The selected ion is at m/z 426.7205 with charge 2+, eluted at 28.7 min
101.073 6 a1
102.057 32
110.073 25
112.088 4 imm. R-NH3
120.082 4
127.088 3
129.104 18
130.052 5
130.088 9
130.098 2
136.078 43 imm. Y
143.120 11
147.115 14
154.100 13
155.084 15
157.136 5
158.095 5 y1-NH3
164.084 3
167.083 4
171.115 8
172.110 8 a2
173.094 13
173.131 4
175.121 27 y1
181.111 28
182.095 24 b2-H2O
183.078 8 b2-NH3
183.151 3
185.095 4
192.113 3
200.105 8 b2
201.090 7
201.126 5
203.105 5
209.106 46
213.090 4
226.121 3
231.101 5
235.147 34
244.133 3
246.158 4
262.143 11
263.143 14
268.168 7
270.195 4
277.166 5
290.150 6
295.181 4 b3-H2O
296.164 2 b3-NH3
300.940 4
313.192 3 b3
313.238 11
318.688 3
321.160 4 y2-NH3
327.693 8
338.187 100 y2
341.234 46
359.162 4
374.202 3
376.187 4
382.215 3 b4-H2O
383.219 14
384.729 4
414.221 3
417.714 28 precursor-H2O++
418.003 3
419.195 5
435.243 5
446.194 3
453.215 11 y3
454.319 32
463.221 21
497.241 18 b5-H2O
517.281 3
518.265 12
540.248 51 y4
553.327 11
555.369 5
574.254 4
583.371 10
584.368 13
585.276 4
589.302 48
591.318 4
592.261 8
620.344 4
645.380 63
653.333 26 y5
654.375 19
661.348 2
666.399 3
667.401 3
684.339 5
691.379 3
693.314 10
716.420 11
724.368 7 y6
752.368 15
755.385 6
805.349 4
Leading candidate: QAISDYR (confidence 99%)
Modified residues: none
Calculated mass: 851.4137 Da
Matched intensity: 32%
Bond coverage: 6 of 6
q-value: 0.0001
Residues whose order the peaks leave open: none
Further peaks fit a co-eluting peptide: RIAIETESNDK (3+), giving 147.115 = y1, 262.143 = y2, 270.195 = b2, 341.234 = b3, 376.187 = y3, 454.319 = b4, 463.221 = y4, 592.261 = y5, 693.314 = y6

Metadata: Experimental condition: material: bacterial cells; medium: meat simulation medium; time: exponential growth phase. Proteins were proteolysed with trypsin. Acquisition: HCD on Q Exactive HF-X.